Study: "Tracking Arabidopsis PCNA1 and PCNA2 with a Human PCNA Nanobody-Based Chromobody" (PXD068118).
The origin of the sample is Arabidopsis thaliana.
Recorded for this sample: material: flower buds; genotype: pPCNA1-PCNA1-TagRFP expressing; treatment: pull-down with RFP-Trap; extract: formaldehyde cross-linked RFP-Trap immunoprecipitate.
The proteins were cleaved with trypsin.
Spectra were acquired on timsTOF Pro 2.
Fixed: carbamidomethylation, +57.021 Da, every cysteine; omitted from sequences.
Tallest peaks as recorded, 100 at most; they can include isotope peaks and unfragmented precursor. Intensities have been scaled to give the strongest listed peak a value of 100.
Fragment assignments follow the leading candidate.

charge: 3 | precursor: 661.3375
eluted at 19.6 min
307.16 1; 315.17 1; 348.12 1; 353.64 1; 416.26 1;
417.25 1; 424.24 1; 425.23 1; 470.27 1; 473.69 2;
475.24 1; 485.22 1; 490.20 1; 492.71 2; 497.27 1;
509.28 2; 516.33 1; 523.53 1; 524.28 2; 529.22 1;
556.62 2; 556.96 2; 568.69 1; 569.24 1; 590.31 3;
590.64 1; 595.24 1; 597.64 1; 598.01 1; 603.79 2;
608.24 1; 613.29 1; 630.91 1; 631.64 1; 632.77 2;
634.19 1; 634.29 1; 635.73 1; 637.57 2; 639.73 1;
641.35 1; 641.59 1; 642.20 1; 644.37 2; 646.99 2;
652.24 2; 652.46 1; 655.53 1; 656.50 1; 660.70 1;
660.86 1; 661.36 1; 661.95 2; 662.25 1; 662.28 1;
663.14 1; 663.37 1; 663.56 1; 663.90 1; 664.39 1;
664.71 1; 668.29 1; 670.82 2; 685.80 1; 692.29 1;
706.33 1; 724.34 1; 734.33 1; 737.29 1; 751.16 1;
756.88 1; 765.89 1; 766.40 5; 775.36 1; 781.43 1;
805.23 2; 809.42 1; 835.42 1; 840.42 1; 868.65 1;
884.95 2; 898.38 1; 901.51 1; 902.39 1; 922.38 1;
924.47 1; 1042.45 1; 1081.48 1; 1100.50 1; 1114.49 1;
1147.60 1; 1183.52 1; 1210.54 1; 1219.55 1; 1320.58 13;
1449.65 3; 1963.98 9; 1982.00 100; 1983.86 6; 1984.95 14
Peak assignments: 315.17 [b3] | 416.26 [y3] | 644.37 [y5] | 706.33 [b7-H2O] | 724.34 [b7] | 734.33 [b13(2+)] | 756.88 [y13-H2O(2+)] | 765.89 [y13(2+)] | 775.36 [b14-NH3(2+)] | 840.42 [b15(2+)] | 884.95 [y15(2+)] | 901.51 [y7] | 1081.48 [b10] | 1210.54 [b11] | 1449.65 [b13-H2O] | 1982.00 [precursor]
Best candidate: VNTHASNLEDEKEVLQR
Chance of being right: 0.90
Modifications: none
Calculated monoisotopic mass: 1980.9865 Da
Precursor error: +2.1 ppm
Share of listed intensity explained: 49%
Bond coverage: 10 of 16
Precursor neutral mass: 1980.991 Da